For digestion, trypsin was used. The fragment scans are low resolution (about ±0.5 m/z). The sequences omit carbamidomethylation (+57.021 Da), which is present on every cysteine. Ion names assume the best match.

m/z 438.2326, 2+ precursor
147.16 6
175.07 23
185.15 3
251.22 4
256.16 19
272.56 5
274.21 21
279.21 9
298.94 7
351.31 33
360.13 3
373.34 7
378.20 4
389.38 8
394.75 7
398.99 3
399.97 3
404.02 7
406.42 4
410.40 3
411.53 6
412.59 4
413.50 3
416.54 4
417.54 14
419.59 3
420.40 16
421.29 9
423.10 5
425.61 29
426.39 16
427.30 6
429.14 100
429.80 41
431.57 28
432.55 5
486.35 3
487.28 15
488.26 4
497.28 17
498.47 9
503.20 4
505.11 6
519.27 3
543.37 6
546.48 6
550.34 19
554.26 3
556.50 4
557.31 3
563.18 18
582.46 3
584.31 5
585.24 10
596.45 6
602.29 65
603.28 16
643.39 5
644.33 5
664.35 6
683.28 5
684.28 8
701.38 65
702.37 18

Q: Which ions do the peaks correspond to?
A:
373.34  y3 +VVR
487.28  y4 +N
602.29  y5 +D
701.38  y6 +V
351.31  y6^2
503.20  b5
585.24  b6-NH3
147.16  a2
175.07  b2 or y1
256.16  b3-H2O or y2-H2O
274.21  y2 or b3
429.14  parent-H2O^2
488.26  y4 M+1
603.28  y5 M+1
702.37  y6 M+1

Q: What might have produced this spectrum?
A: SSVDNVVR (prob. 0.99)

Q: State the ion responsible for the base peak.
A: Ion: parent-H2O^2. m/z: 429.14. Corresponds to the whole peptide after loss of water.

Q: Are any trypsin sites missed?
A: Count: 0.

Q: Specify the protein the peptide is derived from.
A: Heat shock 70 kDa protein 12A (A0A8W8KSN1), residues 475 to 482; it is shared, with other genes numbering 2.

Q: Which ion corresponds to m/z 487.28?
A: m/z 487.28 is labelled y4, which refers to the last 4 residues (NVVR), charge 1+.